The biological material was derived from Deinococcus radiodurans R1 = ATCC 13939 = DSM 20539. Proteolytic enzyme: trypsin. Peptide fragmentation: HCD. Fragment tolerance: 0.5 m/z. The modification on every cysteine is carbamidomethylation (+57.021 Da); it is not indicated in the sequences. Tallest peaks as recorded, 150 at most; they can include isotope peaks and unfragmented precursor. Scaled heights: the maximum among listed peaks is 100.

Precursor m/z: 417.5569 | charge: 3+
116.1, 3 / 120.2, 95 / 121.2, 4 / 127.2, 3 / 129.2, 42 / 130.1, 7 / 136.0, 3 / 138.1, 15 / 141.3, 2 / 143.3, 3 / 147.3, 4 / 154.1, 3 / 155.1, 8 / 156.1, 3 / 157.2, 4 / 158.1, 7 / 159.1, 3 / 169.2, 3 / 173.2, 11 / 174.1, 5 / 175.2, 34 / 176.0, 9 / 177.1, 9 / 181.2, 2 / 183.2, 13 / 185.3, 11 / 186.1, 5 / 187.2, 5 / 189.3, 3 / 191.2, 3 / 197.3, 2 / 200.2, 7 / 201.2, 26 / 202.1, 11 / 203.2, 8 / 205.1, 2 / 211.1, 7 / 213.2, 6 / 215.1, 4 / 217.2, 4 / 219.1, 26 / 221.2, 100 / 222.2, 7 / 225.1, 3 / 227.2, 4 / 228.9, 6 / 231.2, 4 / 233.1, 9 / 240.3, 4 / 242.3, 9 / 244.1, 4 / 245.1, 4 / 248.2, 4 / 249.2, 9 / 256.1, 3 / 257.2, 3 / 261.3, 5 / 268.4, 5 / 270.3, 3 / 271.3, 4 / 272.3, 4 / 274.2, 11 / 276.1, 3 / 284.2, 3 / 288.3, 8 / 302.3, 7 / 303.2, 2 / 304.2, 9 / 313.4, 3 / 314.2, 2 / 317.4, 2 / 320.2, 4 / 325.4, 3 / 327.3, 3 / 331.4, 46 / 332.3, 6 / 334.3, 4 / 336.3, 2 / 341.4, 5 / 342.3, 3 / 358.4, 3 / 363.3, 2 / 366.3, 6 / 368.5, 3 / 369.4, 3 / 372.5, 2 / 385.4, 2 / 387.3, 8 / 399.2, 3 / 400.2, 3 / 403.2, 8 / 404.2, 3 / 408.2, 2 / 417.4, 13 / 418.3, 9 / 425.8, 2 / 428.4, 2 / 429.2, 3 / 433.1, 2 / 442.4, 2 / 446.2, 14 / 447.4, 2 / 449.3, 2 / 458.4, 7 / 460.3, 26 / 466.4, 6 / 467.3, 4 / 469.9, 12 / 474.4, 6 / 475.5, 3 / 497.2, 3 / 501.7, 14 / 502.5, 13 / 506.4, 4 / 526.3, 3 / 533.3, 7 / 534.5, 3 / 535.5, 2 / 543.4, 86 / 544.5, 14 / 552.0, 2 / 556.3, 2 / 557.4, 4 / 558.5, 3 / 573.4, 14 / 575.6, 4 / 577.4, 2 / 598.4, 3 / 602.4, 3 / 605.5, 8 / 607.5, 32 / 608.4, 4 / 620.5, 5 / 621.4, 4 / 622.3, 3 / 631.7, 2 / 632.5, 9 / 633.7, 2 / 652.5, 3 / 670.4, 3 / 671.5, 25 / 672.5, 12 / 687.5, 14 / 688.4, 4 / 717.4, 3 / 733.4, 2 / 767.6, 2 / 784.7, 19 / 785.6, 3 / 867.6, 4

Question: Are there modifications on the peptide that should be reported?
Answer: Yes (oxidation on M4).

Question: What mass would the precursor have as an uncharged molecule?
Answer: The calculation (m/z − 1.00728) × 3 returns 1249.649 Da.

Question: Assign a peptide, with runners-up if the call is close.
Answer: TFAM(+15.99)IKPDGVR, 99%

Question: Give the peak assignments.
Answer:
a2 221.2
imm(F) 120.2
y5 543.4
y3 331.4
y1 175.2
y6 671.5
y7 784.7
y5 isotope 544.5
y4 446.2
y6 isotope 672.5
y2 274.2
b2 249.2
y7 isotope 785.6
y4 isotope 447.4

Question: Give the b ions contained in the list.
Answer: b2.

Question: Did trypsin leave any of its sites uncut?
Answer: Missed sites: 0.

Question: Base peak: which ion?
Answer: m/z 221.2 is identified as a2, representing the first 2 residues (TF), charge 1+, minus CO.